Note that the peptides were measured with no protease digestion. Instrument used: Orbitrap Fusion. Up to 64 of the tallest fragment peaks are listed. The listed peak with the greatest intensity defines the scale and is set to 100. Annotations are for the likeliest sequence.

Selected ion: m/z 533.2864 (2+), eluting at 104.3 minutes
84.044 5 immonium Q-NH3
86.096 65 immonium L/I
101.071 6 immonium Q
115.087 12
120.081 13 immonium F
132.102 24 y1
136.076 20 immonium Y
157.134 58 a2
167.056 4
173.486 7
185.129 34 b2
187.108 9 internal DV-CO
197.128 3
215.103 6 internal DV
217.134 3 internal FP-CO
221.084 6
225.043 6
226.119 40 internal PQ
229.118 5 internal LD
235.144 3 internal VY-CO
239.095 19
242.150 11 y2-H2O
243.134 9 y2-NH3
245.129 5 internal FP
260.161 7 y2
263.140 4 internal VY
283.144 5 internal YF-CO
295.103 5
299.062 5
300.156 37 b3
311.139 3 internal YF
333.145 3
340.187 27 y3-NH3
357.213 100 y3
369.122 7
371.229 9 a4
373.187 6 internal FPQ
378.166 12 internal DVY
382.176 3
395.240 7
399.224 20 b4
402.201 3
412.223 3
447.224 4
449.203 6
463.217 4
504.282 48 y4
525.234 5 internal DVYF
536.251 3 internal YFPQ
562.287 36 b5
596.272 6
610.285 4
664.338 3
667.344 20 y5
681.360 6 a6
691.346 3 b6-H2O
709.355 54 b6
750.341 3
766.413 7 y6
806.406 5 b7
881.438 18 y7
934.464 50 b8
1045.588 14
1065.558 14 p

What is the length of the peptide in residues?
Number of residues: 9.

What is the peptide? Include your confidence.
ALDVYFPQI
Conf.: 0.99
Alternatives: none in contention

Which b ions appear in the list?
b2, b3, b4, b5, b6, b7 and b8.

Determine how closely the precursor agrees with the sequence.
The computed m/z is 533.2844; the error is therefore +3.8 ppm.

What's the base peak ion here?
For m/z 357.213, the assignment is y3: the last 3 residues (PQI), charge 1+.

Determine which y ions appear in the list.
y1, y2, y3, y4, y5, y6 and y7.